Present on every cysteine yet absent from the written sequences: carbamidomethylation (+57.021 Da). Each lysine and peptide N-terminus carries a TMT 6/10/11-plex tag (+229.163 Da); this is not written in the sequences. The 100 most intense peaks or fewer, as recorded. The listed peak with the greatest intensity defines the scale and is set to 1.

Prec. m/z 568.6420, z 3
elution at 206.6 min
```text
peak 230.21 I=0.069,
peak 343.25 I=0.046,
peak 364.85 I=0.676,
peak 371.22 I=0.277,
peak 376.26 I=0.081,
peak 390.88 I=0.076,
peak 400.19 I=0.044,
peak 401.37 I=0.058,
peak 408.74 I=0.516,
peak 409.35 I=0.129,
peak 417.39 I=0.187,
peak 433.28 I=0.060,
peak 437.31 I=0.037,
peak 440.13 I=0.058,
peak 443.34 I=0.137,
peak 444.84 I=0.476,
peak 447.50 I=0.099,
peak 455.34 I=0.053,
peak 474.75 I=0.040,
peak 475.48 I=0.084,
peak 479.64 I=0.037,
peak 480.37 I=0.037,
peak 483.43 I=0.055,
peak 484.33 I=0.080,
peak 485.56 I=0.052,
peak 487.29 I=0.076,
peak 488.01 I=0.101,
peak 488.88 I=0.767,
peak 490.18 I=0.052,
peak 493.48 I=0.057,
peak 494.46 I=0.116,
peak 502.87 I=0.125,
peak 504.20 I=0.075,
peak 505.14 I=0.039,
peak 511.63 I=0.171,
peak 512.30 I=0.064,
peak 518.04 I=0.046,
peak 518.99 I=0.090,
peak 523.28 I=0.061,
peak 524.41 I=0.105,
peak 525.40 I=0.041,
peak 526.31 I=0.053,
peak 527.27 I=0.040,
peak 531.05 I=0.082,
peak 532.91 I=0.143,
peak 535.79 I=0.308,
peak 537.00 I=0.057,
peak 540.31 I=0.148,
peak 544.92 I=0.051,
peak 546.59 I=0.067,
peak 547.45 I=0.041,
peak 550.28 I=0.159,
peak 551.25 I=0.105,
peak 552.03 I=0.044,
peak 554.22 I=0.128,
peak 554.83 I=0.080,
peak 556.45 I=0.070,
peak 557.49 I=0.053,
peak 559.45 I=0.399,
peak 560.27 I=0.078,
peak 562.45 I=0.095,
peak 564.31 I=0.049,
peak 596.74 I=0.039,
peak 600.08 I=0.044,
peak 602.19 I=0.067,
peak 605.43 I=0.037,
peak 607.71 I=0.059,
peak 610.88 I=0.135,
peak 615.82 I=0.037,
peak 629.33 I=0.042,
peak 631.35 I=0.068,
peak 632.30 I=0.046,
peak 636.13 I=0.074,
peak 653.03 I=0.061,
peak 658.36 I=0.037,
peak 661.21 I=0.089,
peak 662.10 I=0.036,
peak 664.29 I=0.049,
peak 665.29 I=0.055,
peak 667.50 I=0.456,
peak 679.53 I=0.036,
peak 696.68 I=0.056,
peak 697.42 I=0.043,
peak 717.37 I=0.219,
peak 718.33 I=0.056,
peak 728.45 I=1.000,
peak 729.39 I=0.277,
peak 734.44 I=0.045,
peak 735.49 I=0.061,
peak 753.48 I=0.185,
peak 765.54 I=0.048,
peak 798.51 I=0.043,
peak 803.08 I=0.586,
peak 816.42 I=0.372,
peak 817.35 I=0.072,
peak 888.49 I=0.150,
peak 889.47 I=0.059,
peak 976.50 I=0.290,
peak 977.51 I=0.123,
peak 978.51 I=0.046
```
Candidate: MGALDVCPFIPVR - 99%
Mods: only the fixed ones
Calculated mass: 1702.9102 Da
Precursor mass error: -3.5 ppm
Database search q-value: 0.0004
Protein match: Formimidoyltransferase-cyclodeaminase (Ftcd, O88618)
Species: Rattus norvegicus
Stretches of unproven order: M1-D5, P11-R13
Assignments:
ion	m/z
y(6)(2+)	364.85
y(3)	371.22
b(6)(2+)	408.74
y(7)(2+)	444.84
y(4)	484.33
b(7)(2+)	488.88
y(8)(2+)	494.46
b(9)(2+)	610.88
y(5)	631.35
b(10)(2+)	667.50
b(5)	717.37
b(5) M+1	718.33
y(6)	728.45
y(6) M+1	729.39
b(6)	816.42
b(6) M+1	817.35
y(7)	888.49
y(7) M+1	889.47
b(7)	976.50
b(7) M+1	977.51

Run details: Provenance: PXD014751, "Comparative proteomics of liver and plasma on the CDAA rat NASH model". The sample is from Rattus norvegicus. Experimental condition: strain: Han Wistar (RjHan:WI); time: 12 weeks on diet; diet: CDAA and CSAA animals mixed in one TMT plex. Proteins were subjected to digestion with trypsin. The fragmentation method was CID, and the measurements were made on Orbitrap Fusion Lumos. MS2 resolution: low (0.5 m/z tolerance).